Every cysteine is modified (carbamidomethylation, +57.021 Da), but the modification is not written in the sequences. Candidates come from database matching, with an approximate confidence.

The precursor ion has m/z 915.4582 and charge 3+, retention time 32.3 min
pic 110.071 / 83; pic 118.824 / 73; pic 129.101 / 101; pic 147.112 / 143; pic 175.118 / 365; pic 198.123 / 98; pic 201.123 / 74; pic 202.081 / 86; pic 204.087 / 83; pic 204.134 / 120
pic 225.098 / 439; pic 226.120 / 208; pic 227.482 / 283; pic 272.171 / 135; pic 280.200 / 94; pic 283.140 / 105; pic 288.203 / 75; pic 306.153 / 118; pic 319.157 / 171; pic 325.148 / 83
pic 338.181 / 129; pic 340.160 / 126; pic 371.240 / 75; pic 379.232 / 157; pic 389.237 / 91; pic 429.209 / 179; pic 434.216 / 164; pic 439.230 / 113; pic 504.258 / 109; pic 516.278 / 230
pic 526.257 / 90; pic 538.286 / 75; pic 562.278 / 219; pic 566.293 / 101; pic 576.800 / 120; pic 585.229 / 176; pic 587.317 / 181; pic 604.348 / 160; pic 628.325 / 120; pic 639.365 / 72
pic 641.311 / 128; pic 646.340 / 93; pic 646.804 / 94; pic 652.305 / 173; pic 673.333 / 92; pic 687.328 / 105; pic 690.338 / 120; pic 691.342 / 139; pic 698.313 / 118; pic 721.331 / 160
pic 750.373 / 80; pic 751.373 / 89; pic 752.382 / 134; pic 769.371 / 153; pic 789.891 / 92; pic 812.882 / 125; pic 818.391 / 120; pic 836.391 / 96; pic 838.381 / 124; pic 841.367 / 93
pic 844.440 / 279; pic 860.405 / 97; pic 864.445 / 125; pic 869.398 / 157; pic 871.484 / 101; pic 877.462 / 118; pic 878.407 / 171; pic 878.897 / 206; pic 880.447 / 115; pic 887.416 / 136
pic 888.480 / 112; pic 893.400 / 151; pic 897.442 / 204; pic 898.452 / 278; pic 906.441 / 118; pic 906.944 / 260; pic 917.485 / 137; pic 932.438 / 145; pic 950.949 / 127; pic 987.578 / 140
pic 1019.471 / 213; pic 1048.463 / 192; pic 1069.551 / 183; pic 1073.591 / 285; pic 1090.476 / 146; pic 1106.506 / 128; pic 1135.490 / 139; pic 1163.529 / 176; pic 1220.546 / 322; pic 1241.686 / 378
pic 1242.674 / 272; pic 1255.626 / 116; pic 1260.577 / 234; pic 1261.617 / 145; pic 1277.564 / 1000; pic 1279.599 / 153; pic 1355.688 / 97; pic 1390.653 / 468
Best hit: QPPPLAPQSPQGGVLGGGSSNQQQQMR - 99%
Calculated monoisotopic mass: 2743.3460 Da | Matched intensity: 32% | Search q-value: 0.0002 | Protein: Transcriptional coactivator YAP1 (YAP1, F1MK73) | Position in protein: 282-308 | Species: Bos taurus
Peak annotations: {"y1": 175.118, "y3": 434.216, "y4": 562.278, "y5": 690.338, "y6": 818.391, "y7": 932.438, "y8": 1019.471, "y9": 1106.506, "y10": 1163.529, "y11": 1220.546, "y12": 1277.564, "y13": 1390.653, "b2": 226.120, "b6": 604.348, "b13": 1255.626, "y13-NH3++": 687.328, "y18-NH3++": 906.441, "b5-NH3": 516.278, "b6-NH3": 587.317, "a2": 198.123, "internal GGS": 202.081, "internal PQG": 283.140, "internal PQGG": 340.160, "internal PQGGV": 439.230}

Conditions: The sample was sourced from Bos taurus. Sample details: strain: Holstein; material: rumen epithelium. The digesting enzyme was trypsin. The peptide ions were fragmented by HCD; the mass spectrometer was Q Exactive HF.